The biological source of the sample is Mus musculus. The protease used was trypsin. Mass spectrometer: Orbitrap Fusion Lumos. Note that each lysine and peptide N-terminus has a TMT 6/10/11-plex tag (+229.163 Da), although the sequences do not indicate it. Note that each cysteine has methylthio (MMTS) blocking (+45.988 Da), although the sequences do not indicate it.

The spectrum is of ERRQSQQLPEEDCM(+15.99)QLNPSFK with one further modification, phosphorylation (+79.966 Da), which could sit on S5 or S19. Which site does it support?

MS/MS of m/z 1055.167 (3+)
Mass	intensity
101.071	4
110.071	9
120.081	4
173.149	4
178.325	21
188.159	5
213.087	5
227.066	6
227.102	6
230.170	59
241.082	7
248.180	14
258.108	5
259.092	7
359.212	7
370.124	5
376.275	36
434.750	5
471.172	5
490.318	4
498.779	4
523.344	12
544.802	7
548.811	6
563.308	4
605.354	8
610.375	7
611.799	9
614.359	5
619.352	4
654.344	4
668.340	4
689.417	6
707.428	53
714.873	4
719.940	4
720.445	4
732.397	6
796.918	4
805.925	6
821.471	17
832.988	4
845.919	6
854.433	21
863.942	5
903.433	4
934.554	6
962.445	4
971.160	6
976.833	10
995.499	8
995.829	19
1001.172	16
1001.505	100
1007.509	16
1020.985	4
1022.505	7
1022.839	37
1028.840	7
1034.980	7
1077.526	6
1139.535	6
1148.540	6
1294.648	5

Putting the modification on S5 matches b7++ at 611.799, y4 at 707.428 and y5 at 821.471; putting it on S19 does not. Position of the modification: S5. Written out: ERRQS(+79.97)QQLPEEDCM(+15.99)QLNPSFK.

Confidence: confident
Marked peaks: 230.170 -> cleaved tag | 707.428 -> y4 | 376.275 -> y1 | 854.433 -> b12-H3PO4++ | 821.471 -> y5 | 523.344 -> y2 | 611.799 -> b7++ | 610.375 -> y3 | 1022.505 -> p-H3PO4+++ | 359.212 -> b1 | 934.554 -> y6 | 732.397 -> b10-H3PO4++ | 689.417 -> y4-H2O | 1294.648 -> y9-CH4SO | 434.750 -> b5-H3PO4++ | 471.172 -> PEED internal | 619.352 -> b8-H3PO4++ | 668.340 -> b8++ | 498.779 -> b6-H3PO4++ | 120.081 -> imm. F | 796.918 -> b11-H3PO4++ | 962.445 -> y14-H2O++ | 101.071 -> imm. Q